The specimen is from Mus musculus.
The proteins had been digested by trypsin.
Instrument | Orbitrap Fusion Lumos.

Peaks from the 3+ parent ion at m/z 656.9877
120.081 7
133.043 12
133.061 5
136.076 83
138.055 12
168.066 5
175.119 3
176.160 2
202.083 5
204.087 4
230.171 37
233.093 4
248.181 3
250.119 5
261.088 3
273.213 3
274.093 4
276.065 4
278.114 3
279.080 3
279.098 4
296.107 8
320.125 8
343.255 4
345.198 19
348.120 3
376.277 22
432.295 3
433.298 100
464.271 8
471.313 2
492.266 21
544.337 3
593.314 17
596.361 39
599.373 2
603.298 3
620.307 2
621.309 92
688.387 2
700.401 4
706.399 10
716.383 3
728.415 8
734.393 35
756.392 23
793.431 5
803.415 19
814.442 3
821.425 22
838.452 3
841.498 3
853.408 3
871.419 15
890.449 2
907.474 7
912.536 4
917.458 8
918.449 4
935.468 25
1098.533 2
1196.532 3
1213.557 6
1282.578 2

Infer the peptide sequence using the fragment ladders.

The precursor's neutral mass is 1967.941 Da, given m/z 656.9877 and charge 3+.

y ladder, read from the C-terminal end, beginning with water plus a proton (19.018):
y1 376.277: +357.259 = K(+229.16)
y2 433.298: +57.021 = G
y3 596.361: +163.063 = Y
y4 756.392: +160.031 = C(+57.02)
y5 871.419: +115.027 = D
Last y -> MH+ (whole peptide): 1097.53 = a gap, left open

The b ions, taken from the N-terminus, build up from a proton (1.007):
b1 345.198: +344.191 = D with the terminal +229.16
b2 492.266: +147.068 = F
b3 621.309: +129.043 = E
b4 734.393: +113.084 = L/I
b5 821.425: +87.032 = S
b6 935.468: +114.043 = N
b7 1098.533: +163.065 = Y
b8 1213.557: +115.024 = D

The matching peptide is [+229.1629]-DFELSNYDC[+57.0215]YGK[+229.1629]; 1967.934 Da is its calculated mass. The mass differences alone cannot distinguish L from I.

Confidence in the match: 0.99
What each peak is: F immonium 120.081; C(cam) immonium 133.043; Y immonium 136.076; internal SN 202.083; intact tag 230.171; internal NY-CO 250.119; internal DC[+57.0215] 276.065; internal NY 278.114; internal YD 279.098; b1 345.198; y1 376.277; y2 433.298; a2 464.271; b2 492.266; a3 593.314; y3 596.361; b3-H2O 603.298; b3 621.309; a4 706.399; b4-H2O 716.383; b4 734.393; y4 756.392; a5 793.431; b5-H2O 803.415; b5 821.425; y5-H2O 853.408; y5 871.419; a6 907.474; b6-H2O 917.458; b6-NH3 918.449; b6 935.468; b7 1098.533; b8-NH3 1196.532; b8 1213.557